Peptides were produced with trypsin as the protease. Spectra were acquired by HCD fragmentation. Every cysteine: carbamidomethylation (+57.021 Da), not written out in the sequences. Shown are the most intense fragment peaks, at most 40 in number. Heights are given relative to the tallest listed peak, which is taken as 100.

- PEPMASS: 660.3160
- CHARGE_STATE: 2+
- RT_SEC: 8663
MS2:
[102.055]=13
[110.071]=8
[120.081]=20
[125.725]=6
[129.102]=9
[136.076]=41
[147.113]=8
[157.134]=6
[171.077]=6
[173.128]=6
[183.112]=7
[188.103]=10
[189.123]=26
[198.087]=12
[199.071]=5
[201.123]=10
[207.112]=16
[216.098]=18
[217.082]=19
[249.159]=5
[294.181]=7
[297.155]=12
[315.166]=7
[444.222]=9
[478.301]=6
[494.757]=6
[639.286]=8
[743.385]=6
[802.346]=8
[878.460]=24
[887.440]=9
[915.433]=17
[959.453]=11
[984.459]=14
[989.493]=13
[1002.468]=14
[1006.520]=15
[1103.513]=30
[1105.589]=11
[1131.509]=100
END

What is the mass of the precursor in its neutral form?
Neutral mass = 2 × (m/z − 1.00728) = 1318.617 Da.

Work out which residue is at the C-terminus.
It is alanine (A).

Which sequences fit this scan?
GDYFRYLSEVA (secure, 99%)

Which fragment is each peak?
1131.51 (b9+); 136.08 (Imm-Y); 1103.51 (a9+); 189.12 (y2+); 120.08 (Imm-F); 217.08 (int(SE)); 915.43 (b7+); 984.46 (b8-H2O+); 1002.47 (b8+); 102.06 (Imm-E); 201.12 (int(LS)); 887.44 (a7+); 802.35 (b6+); 639.29 (b5+); 183.11 (int(LS-H2O)); 173.13 (int(LS-CO)); 199.07 (int(SE-H2O))

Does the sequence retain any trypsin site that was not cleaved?
1 altogether: after R5.

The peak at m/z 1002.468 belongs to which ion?
m/z 1002.468: b8+, the first 8 residues (GDYFRYLS), charge 1+.

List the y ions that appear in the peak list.
y2.

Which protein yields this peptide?
14-3-3 protein beta/alpha (YWHAB, P31946), residues 125 to 135.